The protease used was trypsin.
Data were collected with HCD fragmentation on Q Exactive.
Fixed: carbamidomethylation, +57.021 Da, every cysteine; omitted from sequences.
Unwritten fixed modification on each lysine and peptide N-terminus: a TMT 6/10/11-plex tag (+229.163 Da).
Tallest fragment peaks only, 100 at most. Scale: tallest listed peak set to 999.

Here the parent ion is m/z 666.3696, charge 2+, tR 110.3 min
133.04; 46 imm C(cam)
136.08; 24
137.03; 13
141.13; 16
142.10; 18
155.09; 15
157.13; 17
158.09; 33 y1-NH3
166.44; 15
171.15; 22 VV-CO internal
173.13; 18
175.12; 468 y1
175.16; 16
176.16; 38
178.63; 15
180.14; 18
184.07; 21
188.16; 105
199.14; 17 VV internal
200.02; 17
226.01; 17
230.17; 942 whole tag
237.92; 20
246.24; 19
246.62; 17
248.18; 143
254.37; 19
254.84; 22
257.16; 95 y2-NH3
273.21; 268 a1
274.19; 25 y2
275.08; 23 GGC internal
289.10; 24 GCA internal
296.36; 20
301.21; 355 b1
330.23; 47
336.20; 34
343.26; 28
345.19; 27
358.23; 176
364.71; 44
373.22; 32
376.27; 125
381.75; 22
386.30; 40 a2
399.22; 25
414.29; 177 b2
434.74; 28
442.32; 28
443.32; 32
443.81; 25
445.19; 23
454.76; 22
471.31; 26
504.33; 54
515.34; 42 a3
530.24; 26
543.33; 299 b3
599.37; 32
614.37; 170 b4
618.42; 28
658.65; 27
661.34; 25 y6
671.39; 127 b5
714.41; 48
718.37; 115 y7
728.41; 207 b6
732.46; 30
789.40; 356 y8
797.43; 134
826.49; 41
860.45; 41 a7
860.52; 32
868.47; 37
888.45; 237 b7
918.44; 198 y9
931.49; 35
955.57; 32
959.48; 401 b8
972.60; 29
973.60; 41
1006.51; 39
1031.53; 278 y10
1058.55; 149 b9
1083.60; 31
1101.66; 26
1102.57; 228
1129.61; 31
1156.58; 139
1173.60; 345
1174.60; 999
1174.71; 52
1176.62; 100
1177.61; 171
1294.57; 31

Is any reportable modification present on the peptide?
No, none to report.

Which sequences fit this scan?
ALEAGGCAVVR
Confidence: 0.99